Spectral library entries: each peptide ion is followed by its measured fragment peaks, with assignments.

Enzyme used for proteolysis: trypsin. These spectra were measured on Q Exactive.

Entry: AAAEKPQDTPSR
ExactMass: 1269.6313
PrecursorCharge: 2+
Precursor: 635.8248
peakList:
  800.392: 100  # y7
  129.103: 68
  143.082: 36  # b2
  460.250: 25  # y4
  240.135: 19  # EK-H2O internal
  214.119: 19  # b3
  115.087: 13  # a2
  928.485: 11  # y8
  110.072: 8
  464.745: 8  # y8 2+
  1286.325: 8
  201.088: 7  # AE internal
  1019.141: 7
  272.125: 7  # AAE internal
  169.097: 7
  416.225: 6
  1147.470: 6
  575.274: 6  # y5
  1019.360: 6
  866.501: 6
  275.362: 4
  131.250: 4
  258.146: 3  # EK internal
  102.056: 3  # E immonium
  151.231: 3
Certainty: 99%

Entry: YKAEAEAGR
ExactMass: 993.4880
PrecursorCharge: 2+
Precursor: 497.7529
peakList:
  129.103: 100
  703.338: 92  # y7
  136.076: 21  # Y immonium
  503.260: 19  # y5
  632.302: 18  # y6
  831.430: 15  # y8
  303.178: 13  # y3
  201.087: 9  # AE internal
  175.120: 7  # y1
  292.166: 6  # b2
  228.135: 5
  286.152: 4  # y3-NH3
  272.125: 4  # AEA internal
  158.093: 4  # y1-NH3
  432.222: 4  # y4
  614.292: 4  # y6-H2O
  247.145: 3
  275.139: 3  # b2-NH3
  401.170: 3  # AEAE internal
  363.203: 3  # b3
  215.115: 2  # y2-NH3
  173.092: 2  # AE-CO internal
  112.087: 2  # R-NH3 immonium
  102.056: 2  # E immonium
  182.130: 2
  147.045: 2
  814.407: 2  # y8-NH3
  155.119: 2
  155.082: 2
  110.072: 2
  115.087: 2
  686.315: 1  # y7-NH3
  232.141: 1  # y2
  119.050: 1
  127.087: 1
  486.235: 1  # y5-NH3
  183.077: 1  # AE-H2O internal
Certainty: 99%

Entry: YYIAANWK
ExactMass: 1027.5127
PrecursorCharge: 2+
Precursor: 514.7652
peakList:
  136.076: 100  # Y immonium
  299.139: 33  # a2
  589.311: 12  # y5
  333.193: 9  # y2
  317.175: 9
  702.391: 9  # y6
  120.081: 7
  175.119: 6
  257.126: 6  # AAN internal
  119.050: 5
  157.134: 5  # IA-CO internal
  129.102: 5  # y1-H2O
  112.076: 5
  185.128: 5  # IA internal
  327.136: 5  # b2
  689.368: 4
  273.134: 4
  447.236: 4  # y3
  518.272: 4  # y4
  147.113: 4  # y1
  606.345: 4
  618.337: 4
  249.160: 4  # YI-CO internal
  430.209: 3  # y3-NH3
  616.341: 3
  845.464: 3
  187.072: 2
  183.150: 2
  110.072: 2
  130.086: 2  # y1-NH3
  169.098: 2
  316.166: 2  # y2-NH3
  277.156: 2  # YI internal
  159.077: 2
  228.134: 2
  255.146: 1
  572.281: 1  # y5-NH3
  729.428: 1
  605.344: 1
  186.087: 1  # AN internal
Certainty: 99%

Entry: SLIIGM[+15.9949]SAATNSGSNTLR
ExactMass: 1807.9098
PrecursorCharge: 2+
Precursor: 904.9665
peakList:
  201.124: 100  # b2
  1020.503: 58  # y10
  949.479: 53  # y9
  1318.629: 52  # y14-CH4SO
  173.129: 51  # a2
  314.208: 40  # b3
  1319.654: 39
  1178.578: 38  # y12
  1091.539: 31  # y11
  175.120: 24  # y1
  129.103: 22
  848.421: 18  # y8
  734.378: 11  # y7
  1382.615: 10  # y14
  1160.585: 9
  1853.182: 9
  269.187: 8
  1233.548: 8
  318.146: 7  # IGM[+15.9949] internal
  1000.335: 7
  199.182: 7
  442.605: 7
  189.124: 6
  288.202: 6  # y2
  442.656: 6
  136.076: 5
  147.113: 5
  124.040: 5
  610.797: 5
  205.065: 5  # GM[+15.9949] internal
  360.209: 5
  436.407: 5
  284.197: 4  # IIG internal
  258.145: 4
  210.028: 4
  244.165: 4
  292.096: 4  # GM[+15.9949]S internal
  112.038: 4
Certainty: 99%

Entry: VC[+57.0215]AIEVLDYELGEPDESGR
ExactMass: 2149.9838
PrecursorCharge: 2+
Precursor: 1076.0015
peakList:
  660.296: 100  # y6
  331.143: 76  # b3
  1251.555: 59  # y11
  240.135: 49
  448.215: 46  # y4
  846.359: 44  # y8
  260.107: 41  # b2
  1366.559: 38  # y12
  1480.681: 38
  959.436: 35  # y9
  1479.647: 34  # y13
  1707.737: 33  # y15
  573.269: 31  # b5
  474.201: 26  # C[+57.0215]AIE internal
  319.172: 25  # y3
  232.075: 20  # C[+57.0215]A internal
  117.103: 19
  1578.703: 19  # y14
  444.228: 11  # b4
  1088.476: 11  # y10
  460.184: 11
  345.157: 10  # C[+57.0215]AI internal
  169.097: 9
  1821.854: 9
  243.079: 9
  1368.601: 8
  314.172: 8  # AIE internal
  1149.410: 8
  848.367: 7
  1326.700: 7
  789.329: 7  # y7
  559.250: 7
  232.112: 6  # a2
  1481.643: 6
  413.241: 6  # AIEV internal
  867.139: 6
  810.042: 6
  136.076: 5  # Y immonium
  342.203: 5  # IEV internal
  643.271: 5  # y6-NH3
Certainty: 99%